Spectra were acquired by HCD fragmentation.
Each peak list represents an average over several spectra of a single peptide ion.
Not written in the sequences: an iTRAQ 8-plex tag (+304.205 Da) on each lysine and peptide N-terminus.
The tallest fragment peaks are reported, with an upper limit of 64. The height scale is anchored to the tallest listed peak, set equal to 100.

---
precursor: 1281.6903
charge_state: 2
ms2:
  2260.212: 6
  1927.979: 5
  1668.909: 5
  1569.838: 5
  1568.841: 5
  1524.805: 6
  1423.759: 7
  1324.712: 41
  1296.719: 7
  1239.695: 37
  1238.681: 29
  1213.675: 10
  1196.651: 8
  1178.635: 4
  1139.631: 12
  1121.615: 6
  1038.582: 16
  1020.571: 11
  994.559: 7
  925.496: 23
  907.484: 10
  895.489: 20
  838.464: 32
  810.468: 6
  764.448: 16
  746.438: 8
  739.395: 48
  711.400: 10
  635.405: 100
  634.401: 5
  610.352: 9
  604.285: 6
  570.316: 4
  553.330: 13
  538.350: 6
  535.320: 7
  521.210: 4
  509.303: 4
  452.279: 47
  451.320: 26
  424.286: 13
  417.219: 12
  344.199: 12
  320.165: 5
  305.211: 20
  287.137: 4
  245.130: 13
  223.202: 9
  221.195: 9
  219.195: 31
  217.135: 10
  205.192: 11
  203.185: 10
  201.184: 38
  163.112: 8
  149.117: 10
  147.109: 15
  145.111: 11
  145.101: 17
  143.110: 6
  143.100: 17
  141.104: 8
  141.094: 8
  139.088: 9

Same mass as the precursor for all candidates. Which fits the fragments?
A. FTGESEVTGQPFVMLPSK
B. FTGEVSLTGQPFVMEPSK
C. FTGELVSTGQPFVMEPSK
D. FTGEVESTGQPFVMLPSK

The answer is FTGEVSLTGQPFVMEPSK, option B. Series b and y, matched ions: 8 for A, 21 for B, 19 for C and 9 for D.

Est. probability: 0.99
Peak labels:
  451.32 y1
  538.35 y2
  635.41 y3
  764.45 y4
  895.49 y5
  994.56 y6
  1238.68 y8
  1423.76 y10
  1524.81 y11
  452.28 b1
  553.33 b2
  610.35 b3
  739.40 b4
  838.46 b5
  925.50 b6
  1038.58 b7
  1139.63 b8
  1196.65 b9
  1324.71 b10
  1568.84 b12
  1927.98 b15
  746.44 y4-H2O
  535.32 b2-H2O
  907.48 b6-H2O
  1020.57 b7-H2O
  1121.62 b8-H2O
  1178.64 b9-H2O
  424.29 a1
  711.40 a4
  810.47 a5
  1296.72 a10
  217.14 int. PF-CO
  245.13 int. PF
  287.14 int. TGQ
  344.20 int. PFV
  604.29 int. PFVME
  305.21 whole tag
  1239.70 y8 13C
  1569.84 b12 13C